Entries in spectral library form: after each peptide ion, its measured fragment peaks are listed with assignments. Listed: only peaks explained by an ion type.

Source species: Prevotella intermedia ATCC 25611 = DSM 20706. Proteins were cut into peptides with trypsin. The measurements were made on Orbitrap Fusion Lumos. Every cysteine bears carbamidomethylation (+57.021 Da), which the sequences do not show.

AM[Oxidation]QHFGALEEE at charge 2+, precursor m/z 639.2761
{102.055, 39} immonium E
{120.080, 14} immonium F
{130.050, 21} y1-18
{148.060, 51} y1
{259.092, 100} y2-18
{277.103, 12} y2
{380.166, 12} b7^2
{484.198, 14} b4
{631.267, 16} b5
{688.283, 16} b6
{695.329, 19} b7-64
{759.324, 60} b7
{872.408, 32} b8
{1001.445, 38} b9
Match confidence: 99%